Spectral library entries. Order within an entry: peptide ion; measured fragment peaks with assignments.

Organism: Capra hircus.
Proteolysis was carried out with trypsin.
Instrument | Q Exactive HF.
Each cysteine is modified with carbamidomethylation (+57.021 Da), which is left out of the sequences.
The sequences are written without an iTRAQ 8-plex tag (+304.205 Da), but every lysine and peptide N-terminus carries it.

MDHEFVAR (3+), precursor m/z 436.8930
102.055 7 immonium E
104.053 4 immonium M
110.071 100 immonium H
112.087 3 immonium R-NH3
127.086 2
136.076 2
139.086 2
141.093 2
141.103 2
145.101 4
147.109 5
149.116 2
152.607 2
153.108 21
158.093 8 y1-NH3
159.104 3
163.111 3
165.118 2
171.113 2 internal VA
175.119 21 y1
186.124 2
201.183 4
203.184 3
205.191 2
219.150 6 internal FV-CO
219.192 3
221.194 2
225.099 4 internal DH-CO
229.130 10 y2-NH3
231.113 1
236.067 2
239.112 2 internal HE-CO
246.156 5 y2
247.143 4 internal FV
249.125 5 internal EF-CO
253.093 3 internal DH
259.108 1 internal EF-H2O
267.108 3 internal HE
277.119 7 internal EF
304.224 2
305.209 5
321.669 7
328.200 3 y3-NH3
330.179 1
330.673 5
335.665 3 b3-H2O++
344.671 8 b3++
345.225 6 y3
358.178 1
379.702 2 y6++
395.193 2
408.251 3
409.194 6 b4++
434.252 2
451.312 2
475.265 2 y4-NH3
492.294 21 y4
520.299 2
550.271 2
551.277 38 b2
603.327 4 y5-H2O
621.336 18 y5
688.334 2 b3
758.393 4 y6
ID confidence: 99%

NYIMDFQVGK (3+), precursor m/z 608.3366
101.071 23 immonium Q
103.055 3
104.053 23 immonium M
110.072 3
129.102 4
136.076 33 immonium Y
139.087 4
141.091 9
141.105 3
143.104 5
145.101 11
147.109 16
149.116 4
153.108 5
159.104 5
163.111 4
165.102 9
182.129 3
183.113 8
200.140 4
201.181 29
202.182 3
203.183 21
204.135 3
205.190 10
215.120 3
217.137 4
219.192 22
221.194 17
223.201 6
225.115 3
227.122 4
227.426 5
235.108 26 internal DF-CO
247.074 14 internal MD
263.103 8 internal DF
276.134 12 internal FQ
288.147 4
290.153 8
291.662 5
305.208 12 cleaved tag
325.693 4
348.204 5
359.229 5
360.157 4 internal IMD
364.134 3
391.256 3 a1
419.252 79 b1
451.314 15 y1
508.336 81 y2
554.320 39 a2
581.325 5
582.315 100 b2
650.378 3
667.403 10 a3
678.372 4 b3-NH3
695.399 46 b3
718.437 7 y4-NH3
826.443 12 b4
924.449 4 b5-NH3
941.466 54 b5
1060.544 3 a6
1088.537 4 b6
1089.553 5
ID confidence: 99%

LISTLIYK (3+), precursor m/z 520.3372
133.086 9
136.075 61 immonium Y
141.093 11
145.100 11
147.108 14
153.107 12
171.306 17
201.182 33
203.183 19
219.191 37
221.195 18
227.411 33
227.441 18
305.213 22 cleaved tag
396.195 10
418.294 100 b1
451.314 63 y1
531.378 43 b2
600.399 27 b3-H2O
614.377 41 y2
618.413 20 b3
683.432 15
701.441 49 b4-H2O
714.805 7
719.455 24 b4
832.534 12 b5
1055.337 8
1117.332 7
ID confidence: 99%

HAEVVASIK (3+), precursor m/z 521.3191
101.071 9
102.055 5 immonium E
110.071 52 immonium H
129.102 5
130.086 4
136.076 7
139.087 7
141.093 9
141.105 4
143.107 3
145.100 9
147.109 13
149.117 3
153.108 16
157.098 5
159.104 7
163.111 8
165.118 4
171.149 5
171.311 3
173.129 10
175.119 9
181.620 4
183.114 4
201.088 5 internal AE
201.182 23
203.184 18
205.191 6
207.641 7
219.193 20
221.137 7
221.193 13
221.637 58 b1++
223.201 7
227.427 5
229.119 3 internal EV
234.124 4
243.160 3
256.654 4
257.156 44 b2++
305.207 13
307.680 23
321.176 15
321.677 100 b3++
323.219 11
357.213 19 internal VVAS
371.213 36 b4++
374.233 3 y8+++
414.274 4 a1
420.747 4 b5++
441.270 3
442.270 20 b1
450.312 3
451.314 37 y1
513.305 9 b2
564.398 8 y2
580.358 3
614.354 3 a3
642.350 22 b3
651.430 7 y3
722.466 8 y4
736.362 3
740.412 3
741.419 8 b4
ID confidence: 99%

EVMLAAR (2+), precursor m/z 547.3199
104.053 20 immonium M
110.071 51
112.087 17 immonium R-NH3
132.069 8
136.076 13
141.091 17
145.100 15
147.076 11
147.109 22
153.107 13
158.092 18 y1-NH3
159.104 15
163.111 21
165.118 10
175.119 84 y1
185.166 16
201.182 44
203.184 35
205.190 17
217.134 23
219.193 24
221.194 18
229.125 16 y2-NH3
231.117 8
245.129 18
253.165 9
294.146 12
300.167 13 y3-NH3
305.210 11 cleaved tag
360.164 10
391.202 14
420.237 10
430.275 16 y4
434.251 88 b1
451.320 22
460.284 10
483.289 16
485.255 15
499.253 19
522.352 13
530.271 12
532.323 9
533.320 38 b2
534.276 16
561.319 23 y5
567.290 8
580.785 13
660.385 62 y6
664.360 48 b3
670.372 11
686.408 14
771.420 14
777.446 20 b4
789.426 100
848.488 8 b5
860.438 11
875.452 13
929.518 11
933.520 12
935.524 10
945.523 23
947.527 49
951.531 43
953.545 25
ID confidence: 99%

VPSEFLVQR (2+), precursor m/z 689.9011
102.055 18 immonium E
127.087 15
129.103 7
139.087 11
141.092 14
143.108 6
145.101 16
147.109 20
149.116 11
157.096 4
159.104 8
163.111 6
175.119 22 y1
185.092 4
201.182 22
203.184 23
205.190 9
215.142 6
219.193 15
221.194 14
223.201 6
243.134 5
274.687 35
286.151 8 y2-NH3
296.124 8 internal PSE-H2O
304.225 14
305.208 22
314.136 11 internal PSE
376.282 13
404.277 34 b1
433.209 6
451.314 47
461.204 19 internal PSEF
515.330 4 y4
546.291 8
548.367 24
556.280 4
574.289 12 internal PSEFL
605.389 20
645.367 4 y5-NH3
662.400 17 y5
673.360 6 internal PSEFLV
705.231 6
716.418 5
729.232 4
734.427 4
791.447 4 y6
834.276 5
878.474 9 y7
932.320 7
942.313 6
957.517 5 y8-H2O
958.507 5 y8-NH3
960.320 69
961.540 4
975.526 100 y8
1074.599 37
1075.589 4
1079.394 14
1080.383 5
1107.388 37
1192.488 4
1220.457 7
1236.708 7
ID confidence: 99%